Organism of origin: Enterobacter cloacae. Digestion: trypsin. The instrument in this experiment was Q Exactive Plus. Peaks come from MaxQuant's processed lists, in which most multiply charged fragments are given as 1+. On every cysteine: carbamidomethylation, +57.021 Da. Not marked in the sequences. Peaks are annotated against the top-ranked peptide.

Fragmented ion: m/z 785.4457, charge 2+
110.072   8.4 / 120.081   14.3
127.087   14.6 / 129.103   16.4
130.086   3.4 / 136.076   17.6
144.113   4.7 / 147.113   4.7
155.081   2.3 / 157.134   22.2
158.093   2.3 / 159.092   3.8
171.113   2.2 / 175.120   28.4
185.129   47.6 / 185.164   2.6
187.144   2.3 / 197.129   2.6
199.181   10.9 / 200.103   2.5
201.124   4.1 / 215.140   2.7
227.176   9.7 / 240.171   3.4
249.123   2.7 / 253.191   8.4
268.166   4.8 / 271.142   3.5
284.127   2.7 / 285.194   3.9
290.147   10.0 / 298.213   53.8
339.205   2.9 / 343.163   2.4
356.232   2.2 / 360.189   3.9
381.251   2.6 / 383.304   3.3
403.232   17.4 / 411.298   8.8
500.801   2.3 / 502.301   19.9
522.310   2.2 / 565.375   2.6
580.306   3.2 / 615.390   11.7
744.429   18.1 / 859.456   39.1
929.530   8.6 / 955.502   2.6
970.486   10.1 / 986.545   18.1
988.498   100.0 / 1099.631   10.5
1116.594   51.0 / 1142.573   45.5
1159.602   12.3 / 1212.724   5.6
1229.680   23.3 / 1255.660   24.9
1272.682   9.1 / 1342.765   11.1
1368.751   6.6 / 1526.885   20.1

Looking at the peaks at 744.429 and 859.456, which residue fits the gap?
Spacing 115.027 -> aspartate (D), residue mass 115.027.

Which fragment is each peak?
175.120: y1 +R
290.147: y2 +D
403.232: y3 +I
502.301: y4 +V
615.390: y5 +I
744.429: y6 +E
859.456: y7 +D
988.498: y8 +E
1159.602: y9 +K[Carbamyl]
580.306: y9++
1272.682: y10 +L
185.129: b2 +AL
298.213: b3 +L
411.298: b4 +L
158.093: y1-NH3
970.486: y8-H2O
1142.573: y9-NH3
1255.660: y10-NH3
1368.751: y11-NH3
565.375: b5-NH3
157.134: a2
383.304: a4
199.181: int LL-CO
227.176: int LL
285.194: int LK[Carbamyl]

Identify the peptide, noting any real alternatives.
ALLLK[Carbamyl]EDEIVIDR (prob. 90%)